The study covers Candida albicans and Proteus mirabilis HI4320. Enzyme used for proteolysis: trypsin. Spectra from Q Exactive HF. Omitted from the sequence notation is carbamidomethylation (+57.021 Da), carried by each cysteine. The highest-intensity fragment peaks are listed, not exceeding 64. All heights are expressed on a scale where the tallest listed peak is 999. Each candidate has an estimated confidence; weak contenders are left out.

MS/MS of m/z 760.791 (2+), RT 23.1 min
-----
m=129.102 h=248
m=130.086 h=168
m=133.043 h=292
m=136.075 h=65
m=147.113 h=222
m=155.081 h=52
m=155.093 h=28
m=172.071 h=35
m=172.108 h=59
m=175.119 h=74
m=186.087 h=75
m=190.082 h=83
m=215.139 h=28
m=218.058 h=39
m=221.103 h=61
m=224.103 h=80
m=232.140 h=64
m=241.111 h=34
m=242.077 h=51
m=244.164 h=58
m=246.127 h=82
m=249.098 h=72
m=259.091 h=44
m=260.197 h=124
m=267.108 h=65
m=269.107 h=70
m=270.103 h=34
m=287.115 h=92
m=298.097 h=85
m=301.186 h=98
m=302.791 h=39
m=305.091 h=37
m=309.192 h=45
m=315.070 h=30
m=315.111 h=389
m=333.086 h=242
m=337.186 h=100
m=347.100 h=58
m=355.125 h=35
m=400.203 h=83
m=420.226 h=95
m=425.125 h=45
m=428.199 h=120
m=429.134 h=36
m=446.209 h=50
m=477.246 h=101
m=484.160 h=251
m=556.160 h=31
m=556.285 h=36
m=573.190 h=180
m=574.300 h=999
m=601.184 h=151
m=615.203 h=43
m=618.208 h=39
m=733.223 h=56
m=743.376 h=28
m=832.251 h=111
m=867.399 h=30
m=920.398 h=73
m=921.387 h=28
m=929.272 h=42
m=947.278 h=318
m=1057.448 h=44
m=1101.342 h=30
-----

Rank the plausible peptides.
1. DGCMHCADPGCLK - 0.99

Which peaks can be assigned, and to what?
129.102 (y1-H2O) | 130.086 (y1-NH3) | 133.043 (immonium C(cam)) | 147.113 (y1) | 155.081 (int PG) | 218.058 (int GC) | 241.111 (int MH-CO) | 260.197 (y2) | 269.107 (int MH) | 270.103 (int HC-CO) | 298.097 (int HC) | 305.091 (a3) | 315.070 (b3-H2O) | 315.111 (int PGC) | 333.086 (b3) | 347.100 (int CAD) | 420.226 (y3) | 429.134 (int CMH) | 477.246 (y4) | 484.160 (int HCAD) | 573.190 (a5) | 574.300 (y5) | 601.184 (b5) | 832.251 (b7) | 920.398 (y8) | 929.272 (b8-H2O) | 947.278 (b8) | 1057.448 (y9) | 1101.342 (b10)

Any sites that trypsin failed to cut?
The peptide contains none.